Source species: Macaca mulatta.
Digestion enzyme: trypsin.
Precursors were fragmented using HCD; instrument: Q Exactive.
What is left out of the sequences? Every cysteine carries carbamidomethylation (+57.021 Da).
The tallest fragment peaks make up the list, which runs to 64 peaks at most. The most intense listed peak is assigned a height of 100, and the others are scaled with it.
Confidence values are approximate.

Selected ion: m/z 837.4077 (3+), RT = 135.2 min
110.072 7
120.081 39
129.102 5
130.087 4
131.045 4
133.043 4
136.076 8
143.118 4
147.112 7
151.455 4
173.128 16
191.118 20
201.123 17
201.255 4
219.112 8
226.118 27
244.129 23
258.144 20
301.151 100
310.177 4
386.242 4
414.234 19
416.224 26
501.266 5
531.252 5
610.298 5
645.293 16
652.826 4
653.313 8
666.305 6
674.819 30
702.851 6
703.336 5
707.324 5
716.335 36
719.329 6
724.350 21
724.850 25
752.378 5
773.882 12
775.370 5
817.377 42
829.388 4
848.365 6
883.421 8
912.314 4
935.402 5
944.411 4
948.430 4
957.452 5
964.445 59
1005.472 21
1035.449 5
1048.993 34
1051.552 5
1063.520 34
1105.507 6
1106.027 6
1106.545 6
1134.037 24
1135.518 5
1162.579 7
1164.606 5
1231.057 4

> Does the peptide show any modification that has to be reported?
Yes. What should be reported: carbamylation on the N-terminus.

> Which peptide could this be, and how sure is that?
[Carbamyl]-SLGISPFHEHAEVVFTANDSGPR - 0.90

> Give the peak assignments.
immonium H = 110.072, immonium F = 120.081, b1 = 131.045, internal IS-CO = 173.128, internal IS = 201.123, b2-H2O = 226.118, b2 = 244.129, internal GIS = 258.144, b3 = 301.151, a4 = 386.242, b4 = 414.234, y4 = 416.224, b5 = 501.266, y5 = 531.252, b11 2+ = 610.298, y6 = 645.293, b12 2+ = 674.819, y7 = 716.335, internal PFHEHA = 719.329, b13 2+ = 724.350, b13 2+ iso1 = 724.850, b14 2+ = 773.882, y8 = 817.377, y16 2+ = 883.421, y17-NH3 2+ = 948.430, y9 = 964.445, y18 2+ = 1005.472, y19 2+ = 1048.993, y10 = 1063.520, y21 2+ = 1134.037, y11 = 1162.579

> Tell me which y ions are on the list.
y4, y5, y6, y7, y8, y9, y10, y11, y16, y18, y19 and y21.

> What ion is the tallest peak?
m/z 301.151 is identified as b3, representing the first 3 residues (SLG), charge 1+.